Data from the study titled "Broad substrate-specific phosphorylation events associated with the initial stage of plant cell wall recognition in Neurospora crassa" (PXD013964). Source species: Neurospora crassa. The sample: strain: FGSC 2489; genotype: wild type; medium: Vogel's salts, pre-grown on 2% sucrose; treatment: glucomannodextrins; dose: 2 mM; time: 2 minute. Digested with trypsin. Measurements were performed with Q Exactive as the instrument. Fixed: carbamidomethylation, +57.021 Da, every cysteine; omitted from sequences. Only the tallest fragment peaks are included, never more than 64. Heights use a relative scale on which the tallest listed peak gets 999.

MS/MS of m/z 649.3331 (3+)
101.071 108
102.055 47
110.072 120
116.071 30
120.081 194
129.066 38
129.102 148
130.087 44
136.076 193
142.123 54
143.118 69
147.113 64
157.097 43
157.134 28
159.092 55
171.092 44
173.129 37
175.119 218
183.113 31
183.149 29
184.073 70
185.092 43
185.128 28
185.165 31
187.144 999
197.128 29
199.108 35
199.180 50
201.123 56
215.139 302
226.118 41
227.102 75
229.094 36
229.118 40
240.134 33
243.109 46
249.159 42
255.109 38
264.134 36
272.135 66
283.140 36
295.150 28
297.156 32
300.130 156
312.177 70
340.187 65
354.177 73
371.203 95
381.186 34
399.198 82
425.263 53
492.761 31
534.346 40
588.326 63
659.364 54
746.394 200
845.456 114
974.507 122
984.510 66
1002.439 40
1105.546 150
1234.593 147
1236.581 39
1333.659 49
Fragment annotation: 175.12: y1 +R; 312.18: y2 +H; 425.26: y3 +L; 588.33: y4 +Y; 659.36: y5 +A; 746.39: y6 +S; 845.46: y7 +V; 974.51: y8 +E; 1105.55: y9 +M; 1234.59: y10 +E; 1333.66: y11 +V; 215.14: b2 +TI; 295.15: y2-NH3; 197.13: b2-H2O; 187.14: a2; 101.07: internal-GA-CO; 129.07: internal-GA; 129.10: internal-VG-CO; 157.10: internal-VG; 201.12: internal-VE-CO; 229.09: internal-GGGG; 229.12: internal-VE; 243.11: internal-GGGA; 102.06: imm(E); 110.07: imm(H); 136.08: imm(Y)
Suggested sequence: TIVGGGGAVEMEVSAYLHR
Match confidence: confident, 99%
Alternatives: none in contention
Calculated mass: 1944.9727 Da
Mass error: +2.4 ppm
Explained intensity: 63%
Bonds covered: 12 of 18
Protein: T-complex protein 1 subunit eta (NCU09700, Q7S2S6)
Position in protein: 406-424
Organism: Neurospora crassa
Precursor neutral mass: 1944.977 Da